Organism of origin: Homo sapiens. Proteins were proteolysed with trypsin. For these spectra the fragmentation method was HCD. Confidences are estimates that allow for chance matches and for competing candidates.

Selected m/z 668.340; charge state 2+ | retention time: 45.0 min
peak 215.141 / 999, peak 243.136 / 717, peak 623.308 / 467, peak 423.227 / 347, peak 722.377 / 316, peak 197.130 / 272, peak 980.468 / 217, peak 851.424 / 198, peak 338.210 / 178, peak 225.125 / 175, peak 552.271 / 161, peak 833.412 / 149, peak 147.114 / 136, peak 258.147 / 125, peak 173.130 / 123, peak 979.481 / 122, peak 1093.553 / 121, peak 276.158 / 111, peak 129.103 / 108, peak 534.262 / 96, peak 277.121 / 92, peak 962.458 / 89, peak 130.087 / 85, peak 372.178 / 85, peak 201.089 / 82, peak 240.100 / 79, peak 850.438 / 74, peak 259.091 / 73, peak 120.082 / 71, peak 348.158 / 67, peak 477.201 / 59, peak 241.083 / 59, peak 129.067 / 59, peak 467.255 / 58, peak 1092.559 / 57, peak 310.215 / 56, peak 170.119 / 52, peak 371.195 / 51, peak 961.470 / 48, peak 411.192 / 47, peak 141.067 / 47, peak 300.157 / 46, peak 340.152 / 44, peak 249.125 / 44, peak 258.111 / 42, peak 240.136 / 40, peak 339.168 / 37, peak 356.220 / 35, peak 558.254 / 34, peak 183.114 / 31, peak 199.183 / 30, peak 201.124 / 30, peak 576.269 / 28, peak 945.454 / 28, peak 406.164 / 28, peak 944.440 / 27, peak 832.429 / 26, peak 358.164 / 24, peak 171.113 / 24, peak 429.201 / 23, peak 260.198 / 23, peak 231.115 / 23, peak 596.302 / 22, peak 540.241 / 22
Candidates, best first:
1. ELLEQ(+0.98)VAEFEK, probability 0.65
2. ELLEQVAEFEK picked at isotope +1, probability 0.35
Deamidation and a 13C precursor both add about 1 Da.
From protein: Leucine zipper transcription factor-like protein 1 (LZTFL1, Q9NQ48)
Neutral mass: 1334.665 Da
Peak identities (best match): 215.141: a2, 243.136: b2, 623.308: y5, 423.227: y3, 722.377: y6, 980.468: y8, 851.424: y7, 338.210: b3-H2O, 225.125: b2-H2O, 552.271: y4, 833.412: y7-H2O, 147.114: y1, 258.147: y2-H2O, 1093.553: y9, 276.158: y2, 129.103: y1-H2O, 534.262: y4-H2O, 277.121: internal EF, 962.458: y8-H2O, 130.087: y1-NH3, 372.178: internal LEQ(+0.98), 201.089: internal AE, 120.082: F immonium, 348.158: internal AEF, 477.201: internal AEFE, 467.255: b4-H2O, 300.157: internal Q(+0.98)VA, 340.152: internal EQ(+0.98)V-H2O, 249.125: internal EF-CO, 356.220: b3, 406.164: internal EFE, 358.164: internal EQ(+0.98)V, 171.113: internal VA, 429.201: internal EQ(+0.98)VA, 596.302: b5-H2O